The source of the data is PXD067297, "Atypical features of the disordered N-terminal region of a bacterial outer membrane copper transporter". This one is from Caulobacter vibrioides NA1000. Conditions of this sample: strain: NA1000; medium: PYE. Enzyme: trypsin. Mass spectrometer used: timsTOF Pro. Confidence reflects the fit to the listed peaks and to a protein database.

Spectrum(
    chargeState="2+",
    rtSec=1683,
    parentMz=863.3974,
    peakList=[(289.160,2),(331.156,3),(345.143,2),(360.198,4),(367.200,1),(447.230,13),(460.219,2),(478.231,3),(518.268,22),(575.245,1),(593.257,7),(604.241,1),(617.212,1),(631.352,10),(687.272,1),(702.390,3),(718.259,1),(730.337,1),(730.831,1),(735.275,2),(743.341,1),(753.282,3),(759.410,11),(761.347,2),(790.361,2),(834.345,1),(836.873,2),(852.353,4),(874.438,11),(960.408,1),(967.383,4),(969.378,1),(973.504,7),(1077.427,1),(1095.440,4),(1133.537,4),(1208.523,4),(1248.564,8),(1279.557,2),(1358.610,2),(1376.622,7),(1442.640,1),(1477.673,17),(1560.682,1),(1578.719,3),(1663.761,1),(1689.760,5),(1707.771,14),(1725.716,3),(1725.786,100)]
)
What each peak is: y2 +NR (289.160) | y3 +A (360.198) | y4 +S (447.230) | y5 +A (518.268) | y6 +I (631.352) | y7 +A (702.390) | y8 +G (759.410) | y9 +D (874.438) | y10 +V (973.504) | y11 +C(cam) (1133.537) | y12 +D (1248.564) | y13 +Q (1376.622) | y14 +T (1477.673) | y15 +T (1578.719) | b4 (478.231) | b5 +D (593.257) | b6 +C(cam) (753.282) | b7 +V (852.353) | b8 +D (967.383) | b10 +GA (1095.440) | b11 +I (1208.523) | b12 +A (1279.557) | y13-H2O (1358.610) | y14-H2O^2 (730.337) | y14-NH3^2 (730.831) | b4-H2O (460.219) | b5-H2O (575.245) | b6-H2O (735.275) | b7-H2O (834.345) | b10-H2O (1077.427) | prec (1725.786) | internal TQD (345.143)
Assignment: FTTQDC(cam)VDGAIASANR
Chance of being right: 99%
Elemental formula: C70H112N22O27S
Monoisotopic mass: 1724.7788 Da
Precursor error: +0.8 ppm
Matched intensity: 86%
From protein: UrcA family protein (CCNA_03896, A0A0H3IA78)
Precursor neutral mass: 1724.780 Da
Order taken from the database: N15-R16